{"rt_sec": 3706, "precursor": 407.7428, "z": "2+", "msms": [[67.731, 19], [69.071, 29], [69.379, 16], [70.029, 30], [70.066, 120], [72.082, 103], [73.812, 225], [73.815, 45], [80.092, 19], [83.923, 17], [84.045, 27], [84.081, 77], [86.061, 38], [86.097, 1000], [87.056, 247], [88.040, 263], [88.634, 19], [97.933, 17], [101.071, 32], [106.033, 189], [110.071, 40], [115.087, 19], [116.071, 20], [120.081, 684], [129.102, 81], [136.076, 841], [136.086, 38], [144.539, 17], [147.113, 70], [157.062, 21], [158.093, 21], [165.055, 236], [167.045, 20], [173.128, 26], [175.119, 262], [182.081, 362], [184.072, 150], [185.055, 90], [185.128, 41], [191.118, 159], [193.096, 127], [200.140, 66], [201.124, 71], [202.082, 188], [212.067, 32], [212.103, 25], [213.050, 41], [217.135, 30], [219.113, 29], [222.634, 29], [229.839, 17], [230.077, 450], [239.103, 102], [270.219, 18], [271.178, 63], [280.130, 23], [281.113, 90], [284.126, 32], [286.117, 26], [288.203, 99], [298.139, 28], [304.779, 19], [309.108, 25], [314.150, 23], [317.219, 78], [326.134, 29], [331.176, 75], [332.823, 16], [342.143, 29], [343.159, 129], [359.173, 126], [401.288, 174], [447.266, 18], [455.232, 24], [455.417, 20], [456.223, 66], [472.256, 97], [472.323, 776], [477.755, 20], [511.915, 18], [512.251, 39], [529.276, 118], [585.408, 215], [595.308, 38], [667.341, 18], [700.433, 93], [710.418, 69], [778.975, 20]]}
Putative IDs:
1) NDIALIR - low
2) NDLALIR - very low
3) NDIALLR - very low
Leucine and isoleucine cannot be told apart here.
Observed mass: 813.471 Da
Fragment ions for the first candidate: 175.119 is y1; 288.203 is y2; 401.288 is y3; 472.323 is y4; 585.408 is y5; 700.433 is y6; 230.077 is b2; 343.159 is b3; 158.093 is y1-NH3; 271.178 is y2-NH3; 212.067 is b2-H2O; 213.050 is b2-NH3; 326.134 is b3-NH3; 87.056 is a1; 202.082 is a2; 86.097 is Imm-L/I; 88.040 is Imm-D

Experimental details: The sample under study is from Nematostella vectensis. Digestion was done with trypsin. Instrument used: Q Exactive. Fragmentation used: HCD.